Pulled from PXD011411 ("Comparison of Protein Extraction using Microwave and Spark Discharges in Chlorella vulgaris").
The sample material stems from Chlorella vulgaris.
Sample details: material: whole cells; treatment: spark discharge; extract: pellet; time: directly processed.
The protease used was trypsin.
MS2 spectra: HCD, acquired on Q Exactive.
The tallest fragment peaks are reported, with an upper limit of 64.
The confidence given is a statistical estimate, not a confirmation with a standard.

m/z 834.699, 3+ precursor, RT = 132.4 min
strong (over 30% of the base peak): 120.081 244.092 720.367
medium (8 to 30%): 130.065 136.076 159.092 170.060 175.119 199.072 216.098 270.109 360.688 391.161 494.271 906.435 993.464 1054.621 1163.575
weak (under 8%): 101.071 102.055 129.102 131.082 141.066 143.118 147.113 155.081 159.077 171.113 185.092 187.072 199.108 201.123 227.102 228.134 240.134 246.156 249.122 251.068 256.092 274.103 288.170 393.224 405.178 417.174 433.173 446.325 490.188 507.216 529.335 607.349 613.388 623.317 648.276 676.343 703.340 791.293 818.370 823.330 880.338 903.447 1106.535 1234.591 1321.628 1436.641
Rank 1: (cam)-GEFPGDYGWDSAGLSADPETFAR (favoured)
Fragment ions:
- y6, 720.367
- immonium F, 120.081
- b2, 244.092
- y9, 993.464
- a2, 216.098
- y8, 906.435
- internal-PGD, 270.109
- y11, 1163.575
- y4, 494.271
- immonium Y, 136.076
- y6++, 360.688
- y1, 175.119
- immonium W, 159.092
- b3, 391.161
- internal-SA, 159.077
- immonium E, 102.055
- internal-DSA, 274.103
- internal-AD, 187.072
- y5, 623.317
- y3, 393.224
- internal-PG, 155.081
- internal-SA-CO, 131.082
- internal-PGDY, 433.173
- internal-PE, 227.102
- y10, 1106.535
- internal-GL-CO, 143.118
- y2, 246.156
- internal-FPGD, 417.174
- y13, 1321.628
- internal-LS, 201.123
- internal-PE-CO, 199.108
- internal-SA-H2O, 141.066
- internal-GL, 171.113
- b7, 823.330
- internal-TF, 249.122
- b8, 880.338
- y6-NH3, 703.340
- y7-NH3, 818.370
- internal-DSA-H2O, 256.092
- y14, 1436.641
- y12, 1234.591